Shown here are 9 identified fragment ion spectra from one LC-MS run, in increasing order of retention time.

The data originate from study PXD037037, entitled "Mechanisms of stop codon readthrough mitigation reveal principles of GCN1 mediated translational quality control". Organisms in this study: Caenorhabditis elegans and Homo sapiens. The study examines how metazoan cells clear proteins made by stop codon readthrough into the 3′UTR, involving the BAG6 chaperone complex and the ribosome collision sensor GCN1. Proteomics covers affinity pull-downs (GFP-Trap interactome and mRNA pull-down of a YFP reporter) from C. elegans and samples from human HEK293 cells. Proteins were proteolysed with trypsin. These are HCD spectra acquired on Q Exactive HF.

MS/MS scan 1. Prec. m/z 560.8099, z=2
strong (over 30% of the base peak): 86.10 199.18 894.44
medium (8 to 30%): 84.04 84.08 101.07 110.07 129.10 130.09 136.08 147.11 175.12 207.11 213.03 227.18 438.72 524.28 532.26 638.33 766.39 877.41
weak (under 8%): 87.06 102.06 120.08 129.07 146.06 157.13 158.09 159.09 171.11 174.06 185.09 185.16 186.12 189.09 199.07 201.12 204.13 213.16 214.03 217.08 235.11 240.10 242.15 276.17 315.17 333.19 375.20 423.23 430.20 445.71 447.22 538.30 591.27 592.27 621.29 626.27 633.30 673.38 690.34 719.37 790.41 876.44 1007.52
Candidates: {"IIQQNTFTR": "99%"}
Modifications: none
Protein match: Calponin-homology (CH) domain-containing protein (fln-1, U4PBJ9)
Taxon: Caenorhabditis elegans
Measured neutral mass: 1119.605 Da
Ions assigned: 175.12 y1, 276.17 y2, 423.23 y3, 524.28 y4, 638.33 y5, 766.39 y6, 894.44 y7, 1007.52 y8, 227.18 b2, 158.09 y1-NH3, 621.29 y5-NH3, 876.44 y7-H2O, 438.72 y7-H2O^2+, 199.18 a2, 242.15 internal IQ, 84.04 imm Q-NH3, 86.10 imm L/I, 87.06 imm N, 101.07 imm Q, 120.08 imm F

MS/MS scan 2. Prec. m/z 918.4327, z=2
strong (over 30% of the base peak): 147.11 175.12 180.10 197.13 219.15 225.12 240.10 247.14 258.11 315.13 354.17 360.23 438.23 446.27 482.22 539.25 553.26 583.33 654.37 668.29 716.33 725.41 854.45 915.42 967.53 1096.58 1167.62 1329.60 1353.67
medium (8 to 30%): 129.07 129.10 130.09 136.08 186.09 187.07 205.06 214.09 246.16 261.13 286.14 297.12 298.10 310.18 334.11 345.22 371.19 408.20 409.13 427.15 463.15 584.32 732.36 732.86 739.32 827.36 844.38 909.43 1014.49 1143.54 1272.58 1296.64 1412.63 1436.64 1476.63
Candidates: {"VFLM(ox)GEEVAQYDGAYK": "99%"}
Modifications: oxidation on M4
Protein match: Pyruvate dehydrogenase E1 component subunit beta, mitochondrial (pdhb-1, O44451)
Taxon: Caenorhabditis elegans
Measured neutral mass: 1834.851 Da
Ions assigned: 147.11 y1, 310.18 y2, 438.23 y4, 553.26 y5, 716.33 y6, 844.38 y7, 915.42 y8, 1014.49 y9, 1143.54 y10, 1272.58 y11, 1329.60 y12, 1476.63 y13, 247.14 b2, 360.23 b3, 129.10 y1-H2O, 130.09 y1-NH3, 827.36 y7-NH3, 1412.63 y13-CH4SO, 219.15 a2, 909.43 parent-H2O^2+, 334.11 internal M(ox)GE, 408.20 internal FLM(ox), 463.15 internal M(ox)GEE, 136.08 imm Y

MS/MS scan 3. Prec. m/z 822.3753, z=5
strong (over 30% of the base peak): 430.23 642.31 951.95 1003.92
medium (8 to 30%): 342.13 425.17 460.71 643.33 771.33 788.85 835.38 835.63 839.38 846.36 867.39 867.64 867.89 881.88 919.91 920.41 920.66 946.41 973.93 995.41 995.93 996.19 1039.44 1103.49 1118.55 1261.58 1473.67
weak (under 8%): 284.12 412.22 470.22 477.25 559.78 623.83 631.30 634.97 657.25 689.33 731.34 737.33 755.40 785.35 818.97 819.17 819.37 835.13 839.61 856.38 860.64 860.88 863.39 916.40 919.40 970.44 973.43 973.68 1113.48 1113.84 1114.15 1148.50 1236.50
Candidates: {"KPEDWDEREYIDDAEDAKPEDWEKPEHIPDPDAK": "90%"}
Modifications: none
Protein match: Calreticulin (crt-1, P27798)
Taxon: Caenorhabditis elegans
Measured neutral mass: 4106.840 Da
Ions assigned: 430.23 y4, 642.31 y6, 1118.55 y10, 559.78 y10^2+, 623.83 y11^2+, 951.95 y16^2+, 634.97 y16^3+, 470.22 b4, 771.33 b6, 788.85 b12^2+, 846.36 b13^2+, 881.88 b14^2+, 946.41 b15^2+, 1003.92 b16^2+, 1039.44 b17^2+, 1103.49 b18^2+, 412.22 y4-H2O, 818.97 parent-NH3^5+, 284.12 internal PDA, 342.13 internal PED, 425.17 internal PDPD, 477.25 internal PEHI, 657.25 internal PEDWE, 689.33 internal PEHIPD, 785.35 internal PEDWEK, 819.17 parent-NH3^5+ isotope, 819.37 parent-NH3^5+ 2nd isotope

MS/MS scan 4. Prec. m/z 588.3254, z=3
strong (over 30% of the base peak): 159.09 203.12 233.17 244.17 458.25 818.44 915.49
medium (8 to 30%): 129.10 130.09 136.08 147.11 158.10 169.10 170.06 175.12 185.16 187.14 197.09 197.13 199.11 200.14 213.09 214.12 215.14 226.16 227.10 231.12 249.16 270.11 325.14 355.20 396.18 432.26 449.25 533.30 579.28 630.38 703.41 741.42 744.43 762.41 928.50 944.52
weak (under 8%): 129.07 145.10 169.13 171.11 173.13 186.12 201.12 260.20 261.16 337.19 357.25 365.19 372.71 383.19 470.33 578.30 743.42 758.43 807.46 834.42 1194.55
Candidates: {"VNVQHVGVDDMVLLPK": "90%"}
Modifications: none
Protein match: Unconventional myosin-Ie (hum-1, Q19901)
Taxon: Caenorhabditis elegans
Measured neutral mass: 1761.954 Da
Ions assigned: 147.11 y1, 244.17 y2, 357.25 y3, 470.33 y4, 214.12 b2, 578.30 b5, 1194.55 b11, 129.10 y1-H2O, 130.09 y1-NH3, 226.16 y2-H2O, 197.09 b2-NH3, 186.12 a2

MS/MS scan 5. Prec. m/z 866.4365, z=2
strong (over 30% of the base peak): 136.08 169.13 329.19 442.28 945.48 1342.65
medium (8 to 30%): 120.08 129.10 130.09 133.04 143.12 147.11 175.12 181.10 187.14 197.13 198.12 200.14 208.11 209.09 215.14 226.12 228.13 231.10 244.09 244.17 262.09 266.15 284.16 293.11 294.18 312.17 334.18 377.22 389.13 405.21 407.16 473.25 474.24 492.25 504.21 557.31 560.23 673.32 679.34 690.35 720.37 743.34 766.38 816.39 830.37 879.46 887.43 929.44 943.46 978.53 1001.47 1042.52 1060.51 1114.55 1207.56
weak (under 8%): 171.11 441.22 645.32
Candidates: {"GLYENIVLSGGSTM(ox)FK": "99%"}
Modifications: oxidation on M14
Protein match: Actin-related protein 3 (arx-1, Q9N4I0)
Taxon: Caenorhabditis elegans
Measured neutral mass: 1730.858 Da
Ions assigned: 147.11 y1, 294.18 y2, 441.22 y3, 743.34 y7, 830.37 y8, 943.46 y9, 1042.52 y10, 171.11 b2, 334.18 b3, 690.35 b6, 129.10 y1-H2O, 130.09 y1-NH3, 377.22 y3-CH4SO, 679.34 y7-CH4SO, 766.38 y8-CH4SO, 879.46 y9-CH4SO, 978.53 y10-CH4SO, 560.23 b5-NH3, 673.32 b6-NH3, 143.12 a2, 407.16 internal YEN, 120.08 imm F, 136.08 imm Y

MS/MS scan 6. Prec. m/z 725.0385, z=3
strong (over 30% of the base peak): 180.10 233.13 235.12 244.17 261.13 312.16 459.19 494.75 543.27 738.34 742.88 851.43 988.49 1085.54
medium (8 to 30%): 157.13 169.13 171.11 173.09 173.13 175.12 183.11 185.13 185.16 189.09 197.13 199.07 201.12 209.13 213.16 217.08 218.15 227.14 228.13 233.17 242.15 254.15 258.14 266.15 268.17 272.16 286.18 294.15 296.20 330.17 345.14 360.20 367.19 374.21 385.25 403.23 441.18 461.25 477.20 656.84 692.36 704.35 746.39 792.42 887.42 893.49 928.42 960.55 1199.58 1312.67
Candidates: {"ESLM(ox)LVTALNPHIGYDNAAK": "99%"}
Modifications: oxidation on M4
Protein match: Probable fumarate hydratase, mitochondrial (fum-1, O17214)
Taxon: Caenorhabditis elegans
Measured neutral mass: 2172.094 Da
Ions assigned: 218.15 y2, 403.23 y4, 738.34 y7, 851.43 y8, 988.49 y9, 494.75 y9^2+, 1085.54 y10, 543.27 y10^2+, 1199.58 y11, 1312.67 y12, 656.84 y12^2+, 692.36 y13^2+, 742.88 y14^2+, 792.42 y15^2+, 217.08 b2, 330.17 b3, 477.20 b4, 201.12 y2-NH3, 272.16 y3-NH3, 199.07 b2-H2O, 312.16 b3-H2O, 459.19 b4-H2O, 189.09 a2, 157.13 internal AL-CO, 171.11 internal IG, 173.09 internal TA, 185.13 internal AL, 185.16 internal LV-CO, 213.16 internal LV, 228.13 internal LN, 233.13 internal LM(ox)-CO, 235.12 internal PH, 261.13 internal LM(ox), 268.17 internal TAL-H2O, 286.18 internal TAL, 360.20 internal M(ox)LV, 374.21 internal LM(ox)L, 385.25 internal LVTA

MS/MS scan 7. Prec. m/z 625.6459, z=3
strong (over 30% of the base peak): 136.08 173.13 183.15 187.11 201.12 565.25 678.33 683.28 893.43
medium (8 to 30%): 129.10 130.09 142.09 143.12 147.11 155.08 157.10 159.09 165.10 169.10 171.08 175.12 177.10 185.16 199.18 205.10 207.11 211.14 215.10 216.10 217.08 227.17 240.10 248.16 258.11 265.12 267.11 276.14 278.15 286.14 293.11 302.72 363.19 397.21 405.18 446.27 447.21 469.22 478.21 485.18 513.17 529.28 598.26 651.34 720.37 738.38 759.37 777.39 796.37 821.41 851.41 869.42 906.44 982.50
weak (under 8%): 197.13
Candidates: {"DVSLVHSMIPLGSC(cam)TMK": "99%"}
Modifications: carbamidomethylation on C14
Protein match: Glycine cleavage system P protein (gldc-1, Q21962)
Taxon: Caenorhabditis elegans
Measured neutral mass: 1873.916 Da
Ions assigned: 147.11 y1, 278.15 y2, 683.28 y6, 796.37 y7, 893.43 y8, 447.21 y8^2+, 215.10 b2, 651.34 b6, 738.38 b7, 869.42 b8, 982.50 b9, 129.10 y1-H2O, 130.09 y1-NH3, 397.21 b4-H2O, 720.37 b7-H2O, 851.41 b8-H2O, 187.11 a2, 469.22 internal HSMI
Another precursor seems to contribute: FQEISEAYEVLSDDTK [z=3] - 248.16 y2, 276.14 b2, 363.19 y3, 405.18 b3, 478.21 y4, 565.25 y5, 678.33 y6, 906.44 y8

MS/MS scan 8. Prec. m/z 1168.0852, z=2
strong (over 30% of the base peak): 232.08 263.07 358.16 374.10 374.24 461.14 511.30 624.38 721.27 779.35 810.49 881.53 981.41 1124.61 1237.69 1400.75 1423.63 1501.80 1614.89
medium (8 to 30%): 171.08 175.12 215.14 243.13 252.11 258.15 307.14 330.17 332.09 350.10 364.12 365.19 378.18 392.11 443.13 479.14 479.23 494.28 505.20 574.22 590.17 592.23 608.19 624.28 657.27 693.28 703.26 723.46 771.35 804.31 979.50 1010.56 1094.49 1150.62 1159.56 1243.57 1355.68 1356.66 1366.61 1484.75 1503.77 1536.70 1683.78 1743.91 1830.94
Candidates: {"IEDM(ox)SELTYLNEASVLHNLK": "99%"}
Modifications: oxidation on M4
Protein match: Myosin-11 (nmy-1, Q20641)
Taxon: Caenorhabditis elegans
Measured neutral mass: 2334.156 Da
Ions assigned: 374.24 y3, 511.30 y4, 624.38 y5, 723.46 y6, 810.49 y7, 881.53 y8, 1010.56 y9, 1124.61 y10, 1237.69 y11, 1400.75 y12, 1501.80 y13, 1614.89 y14, 1743.91 y15, 1830.94 y16, 243.13 b2, 358.16 b3, 505.20 b4, 592.23 b5, 721.27 b6, 494.28 y4-NH3, 1484.75 y13-NH3, 574.22 b5-H2O, 657.27 b6-CH4SO, 703.26 b6-H2O, 215.14 a2, 330.17 a3, 693.28 a6, 1159.56 parent-NH3^2+, 252.11 internal HN, 258.15 internal ASV, 263.07 internal DM(ox), 332.09 internal DM(ox)S-H2O, 350.10 internal DM(ox)S, 364.12 internal M(ox)SE, 365.19 internal LHN, 479.14 internal EDM(ox)S

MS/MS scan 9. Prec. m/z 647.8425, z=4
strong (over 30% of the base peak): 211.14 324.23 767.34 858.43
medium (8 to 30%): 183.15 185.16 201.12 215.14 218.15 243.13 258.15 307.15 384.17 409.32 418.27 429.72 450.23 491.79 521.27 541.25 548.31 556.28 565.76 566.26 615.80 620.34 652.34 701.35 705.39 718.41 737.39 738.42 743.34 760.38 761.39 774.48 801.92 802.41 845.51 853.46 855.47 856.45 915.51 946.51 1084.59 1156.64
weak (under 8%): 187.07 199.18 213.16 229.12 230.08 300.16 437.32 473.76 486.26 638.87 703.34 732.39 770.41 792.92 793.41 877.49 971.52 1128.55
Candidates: {"VINDNFGIIEGLM(ox)TTVHAVTATQK": "90%"}
Modifications: oxidation on M13
Measured neutral mass: 2587.341 Da
Ions assigned: 548.31 y5, 718.41 y7, 855.47 y8, 1156.64 y11, 652.34 y12^2+, 737.39 y14^2+, 801.92 y15^2+, 213.16 b2, 556.28 b5, 703.34 b6, 258.15 y2-NH3, 620.34 y12-CH4SO^2+, 705.39 y14-CH4SO^2+, 792.92 y15-H2O^2+, 793.41 y15-NH3^2+, 743.34 b7-NH3, 185.16 a2